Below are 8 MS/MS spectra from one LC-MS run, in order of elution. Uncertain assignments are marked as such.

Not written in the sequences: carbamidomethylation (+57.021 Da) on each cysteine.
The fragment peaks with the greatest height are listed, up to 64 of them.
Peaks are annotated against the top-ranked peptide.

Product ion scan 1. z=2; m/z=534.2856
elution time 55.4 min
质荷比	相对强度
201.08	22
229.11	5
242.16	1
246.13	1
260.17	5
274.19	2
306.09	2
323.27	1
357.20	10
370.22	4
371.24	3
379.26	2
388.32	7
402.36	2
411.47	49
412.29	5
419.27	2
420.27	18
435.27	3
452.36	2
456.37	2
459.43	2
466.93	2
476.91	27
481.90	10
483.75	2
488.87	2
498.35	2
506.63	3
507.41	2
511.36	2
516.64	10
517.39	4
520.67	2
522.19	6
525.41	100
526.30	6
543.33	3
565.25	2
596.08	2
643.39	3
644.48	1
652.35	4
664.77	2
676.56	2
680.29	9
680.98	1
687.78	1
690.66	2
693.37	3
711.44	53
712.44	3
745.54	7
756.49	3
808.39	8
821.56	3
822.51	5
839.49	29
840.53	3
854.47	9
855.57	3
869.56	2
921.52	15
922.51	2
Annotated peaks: {"y5": 711.44, "y6": 839.49, "y7^2": 476.91, "a2": 201.08, "y6^2": 420.27, "b7": 921.52, "b3": 357.20, "b5": 680.29, "b6": 808.39, "y3": 388.32, "y6-NH3": 822.51, "y2": 260.17, "b2": 229.11, "a5": 652.35, "y3-H2O": 370.22, "y5 isotope": 712.44, "y5-H2O": 693.37, "b4": 543.33, "y6 isotope": 840.53, "b7 isotope": 922.51}
Best match: DIQWHQIK - almost certain

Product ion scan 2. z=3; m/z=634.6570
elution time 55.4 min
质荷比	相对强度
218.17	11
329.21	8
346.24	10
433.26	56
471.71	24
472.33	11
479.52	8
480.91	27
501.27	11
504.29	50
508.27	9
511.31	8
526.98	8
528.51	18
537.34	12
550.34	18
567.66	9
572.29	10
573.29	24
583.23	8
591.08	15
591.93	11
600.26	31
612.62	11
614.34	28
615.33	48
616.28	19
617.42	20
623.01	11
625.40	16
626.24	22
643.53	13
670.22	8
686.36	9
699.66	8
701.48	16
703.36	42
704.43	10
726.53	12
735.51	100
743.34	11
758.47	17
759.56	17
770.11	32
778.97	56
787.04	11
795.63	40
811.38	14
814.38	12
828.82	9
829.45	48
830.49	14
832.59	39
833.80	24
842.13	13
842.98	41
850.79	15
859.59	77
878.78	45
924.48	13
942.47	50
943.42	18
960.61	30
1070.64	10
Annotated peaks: {"b14^2": 735.51, "y16^2": 859.59, "b15^2": 778.97, "y4": 433.26, "y5": 504.29, "b9": 942.47, "y6-NH3": 615.33, "b8": 829.45, "b17^2": 878.78, "y7": 703.36, "b16^2": 842.98, "y15^2": 795.63, "y8": 832.59, "b15-H2O^2": 770.11, "b11^2": 600.26, "y9": 960.61, "y6-H2O": 614.34, "y9^2": 480.91, "b9^2 or y9-H2O^2": 471.71, "y11^2": 573.29, "y6-NH3 isotope": 616.28, "b9 isotope": 943.42, "b7": 758.47, "y13^2": 701.48, "b8-H2O": 811.38, "b8 isotope": 830.49, "b9-H2O": 924.48, "y8-H2O": 814.38, "b14-H2O^2": 726.53, "y10^2": 537.34, "b5": 501.27, "y2": 218.17, "y3": 346.24, "b10": 1070.64, "y7 isotope": 704.43, "y7-NH3": 686.36, "y3-NH3": 329.21, "b10-H2O^2": 526.98}
Best match: AIQTSQEAIQEAQASQAK - almost certain

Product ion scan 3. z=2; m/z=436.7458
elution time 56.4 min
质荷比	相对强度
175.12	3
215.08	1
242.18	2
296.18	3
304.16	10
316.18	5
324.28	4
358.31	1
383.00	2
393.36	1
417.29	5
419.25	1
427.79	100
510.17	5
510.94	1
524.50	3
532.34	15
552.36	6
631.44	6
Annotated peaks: {"precursor-H2O^2": 427.79, "y4": 532.34, "y2": 304.16, "y5": 631.44, "b5-NH3": 552.36, "y5^2": 316.18, "y3": 417.29, "b3-NH3": 324.28, "y1": 175.12, "b2": 242.18}
Best match: QLVDIER - about even; QLVDLER - about even
I/L variants: identical fragment masses.

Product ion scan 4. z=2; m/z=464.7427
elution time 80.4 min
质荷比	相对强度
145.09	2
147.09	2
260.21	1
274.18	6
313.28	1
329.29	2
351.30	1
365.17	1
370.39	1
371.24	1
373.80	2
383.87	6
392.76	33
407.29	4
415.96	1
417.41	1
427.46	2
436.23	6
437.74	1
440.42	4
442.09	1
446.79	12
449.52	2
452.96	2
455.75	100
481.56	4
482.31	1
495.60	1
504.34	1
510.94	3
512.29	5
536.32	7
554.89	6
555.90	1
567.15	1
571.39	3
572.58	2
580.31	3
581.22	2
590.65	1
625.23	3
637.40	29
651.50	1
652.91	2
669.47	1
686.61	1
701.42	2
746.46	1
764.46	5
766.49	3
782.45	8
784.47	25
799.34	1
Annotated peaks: {"precursor-H2O^2": 455.75, "y6^2": 392.76, "y5": 637.40, "y6": 784.47, "b7": 782.45, "y4": 536.32, "y7^2": 436.23, "b3-H2O": 274.18, "b7-H2O": 764.46, "y3": 407.29, "y6-H2O": 766.49, "y1": 147.09}
Best match: GSFTEFIK - almost certain

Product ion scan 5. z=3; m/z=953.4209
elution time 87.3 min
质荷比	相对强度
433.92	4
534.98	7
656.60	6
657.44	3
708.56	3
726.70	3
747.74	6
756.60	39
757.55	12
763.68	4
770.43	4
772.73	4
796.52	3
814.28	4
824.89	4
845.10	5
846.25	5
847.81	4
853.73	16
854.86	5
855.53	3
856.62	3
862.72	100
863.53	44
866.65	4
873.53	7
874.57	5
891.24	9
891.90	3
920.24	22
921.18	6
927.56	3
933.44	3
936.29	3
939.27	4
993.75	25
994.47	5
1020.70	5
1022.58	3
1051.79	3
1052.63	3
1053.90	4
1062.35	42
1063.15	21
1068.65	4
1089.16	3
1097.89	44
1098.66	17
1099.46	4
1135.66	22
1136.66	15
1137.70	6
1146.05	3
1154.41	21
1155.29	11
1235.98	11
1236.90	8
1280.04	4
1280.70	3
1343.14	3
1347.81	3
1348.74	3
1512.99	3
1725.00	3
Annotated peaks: {"y14^2": 862.72, "y18^2": 1097.89, "y17^2": 1062.35, "y12^2": 756.60, "y16^2": 993.75, "y15^2": 920.24, "b10": 1135.66, "y19^2": 1154.41, "b10 isotope": 1136.66, "y20^2": 1235.98, "b8": 873.53, "b9": 1020.70, "y8": 1068.65, "y6^2": 433.92, "b12 isotope": 1348.74, "b12": 1347.81, "b8-H2O": 855.53}
Best match: TSLSYIAHFDPDAENESDENRYER - almost certain

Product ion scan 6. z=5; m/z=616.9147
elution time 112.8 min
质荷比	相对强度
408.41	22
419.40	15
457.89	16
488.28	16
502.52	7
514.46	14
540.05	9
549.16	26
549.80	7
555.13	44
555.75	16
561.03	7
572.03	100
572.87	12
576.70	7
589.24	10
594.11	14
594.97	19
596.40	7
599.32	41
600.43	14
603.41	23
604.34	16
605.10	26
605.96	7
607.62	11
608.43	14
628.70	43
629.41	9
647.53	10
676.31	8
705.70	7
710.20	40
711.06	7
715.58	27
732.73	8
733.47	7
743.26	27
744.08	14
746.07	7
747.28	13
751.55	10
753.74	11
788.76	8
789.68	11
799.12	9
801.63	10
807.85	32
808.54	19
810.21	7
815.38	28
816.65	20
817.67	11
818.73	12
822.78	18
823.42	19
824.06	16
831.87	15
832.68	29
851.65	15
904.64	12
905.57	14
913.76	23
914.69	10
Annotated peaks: {"y10^2": 572.03, "y11^2": 628.70, "y12^2": 710.20, "y7": 815.38, "b16^2": 913.76, "b11^2": 594.97, "b15^2": 831.87, "y13^2": 753.74}
Best match: SPTDMNKPFVAICNSYIDIVPGHVHLR - highly likely

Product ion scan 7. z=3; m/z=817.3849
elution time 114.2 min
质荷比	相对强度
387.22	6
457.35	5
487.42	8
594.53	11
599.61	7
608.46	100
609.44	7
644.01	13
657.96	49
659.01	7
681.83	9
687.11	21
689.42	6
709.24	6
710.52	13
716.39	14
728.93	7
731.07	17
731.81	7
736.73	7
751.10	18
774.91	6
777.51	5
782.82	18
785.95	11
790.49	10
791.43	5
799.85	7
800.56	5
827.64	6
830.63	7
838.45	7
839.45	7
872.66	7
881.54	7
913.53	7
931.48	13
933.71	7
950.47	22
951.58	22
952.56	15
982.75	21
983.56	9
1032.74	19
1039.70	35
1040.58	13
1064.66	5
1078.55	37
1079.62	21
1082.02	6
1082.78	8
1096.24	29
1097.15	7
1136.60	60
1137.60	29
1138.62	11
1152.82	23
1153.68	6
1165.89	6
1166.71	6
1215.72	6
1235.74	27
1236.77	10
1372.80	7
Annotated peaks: {"b10^2": 608.46, "y9": 1136.60, "b11^2": 657.96, "b9": 1078.55, "b17^2": 1039.70, "b18^2": 1096.24, "y9 isotope": 1137.60, "y10": 1235.74, "b19^2": 1152.82, "y8": 950.47, "b9 isotope": 1079.62, "y11^2": 687.11, "b16^2": 982.75, "y17^2": 1032.74, "b12^2": 751.10, "b18^3": 731.07, "b6": 716.39, "b8": 931.48, "y10 isotope": 1236.77, "y7": 790.49, "y4": 487.42, "y11": 1372.80, "b14^2": 881.54, "b8-H2O": 913.53, "b3": 387.22, "y6": 689.42, "b10": 1215.72, "y7 isotope": 791.43}
Best match: RDDSLENTFHVWCTSDNLLK - almost certain

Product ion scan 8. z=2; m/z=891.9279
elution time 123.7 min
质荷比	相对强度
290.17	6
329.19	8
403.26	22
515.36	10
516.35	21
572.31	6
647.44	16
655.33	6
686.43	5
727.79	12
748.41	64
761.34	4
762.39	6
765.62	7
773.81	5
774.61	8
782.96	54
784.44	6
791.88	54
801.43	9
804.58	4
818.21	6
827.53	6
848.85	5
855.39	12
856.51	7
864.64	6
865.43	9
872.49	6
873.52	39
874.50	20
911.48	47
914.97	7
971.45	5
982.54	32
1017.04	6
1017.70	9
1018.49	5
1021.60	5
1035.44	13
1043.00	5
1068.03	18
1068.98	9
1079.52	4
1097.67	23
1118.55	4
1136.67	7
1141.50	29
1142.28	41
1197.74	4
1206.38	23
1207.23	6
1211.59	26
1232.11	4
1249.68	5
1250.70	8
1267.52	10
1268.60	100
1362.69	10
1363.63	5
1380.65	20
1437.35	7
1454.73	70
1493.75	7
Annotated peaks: {"y11": 1268.60, "y12": 1454.73, "y6": 748.41, "y13^2": 791.88, "y13-H2O^2": 782.96, "y7": 911.48, "y8": 982.54, "y10": 1211.59, "y9": 1097.67, "y3": 403.26, "y4": 516.35, "b12": 1380.65, "y5": 647.44, "b9": 1035.44, "y12^2": 727.79, "b8-NH3": 855.39, "b4": 515.36, "b11": 1267.52, "b12-H2O": 1362.69, "b7": 801.43, "b3": 329.19, "y11-H2O": 1250.70, "b10": 1136.67, "b8-NH3 isotope": 856.51, "b13": 1493.75, "b8": 872.49, "b7-NH3": 784.44, "y2": 290.17, "b5": 572.31, "b11-H2O": 1249.68, "b6": 686.43, "b10-H2O": 1118.55, "y9-H2O": 1079.52}
Best match: SLQWGNDAYTMILDR - almost certain

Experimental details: Organism: Staphylococcus aureus subsp. aureus str. Newman. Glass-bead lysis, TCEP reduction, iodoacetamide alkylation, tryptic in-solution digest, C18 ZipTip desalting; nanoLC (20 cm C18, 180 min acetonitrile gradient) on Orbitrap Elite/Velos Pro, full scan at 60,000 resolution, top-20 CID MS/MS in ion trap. Protease: trypsin. Method used for fragmentation: CID. Fragments were measured at unit resolution, so match them within 0.5 m/z.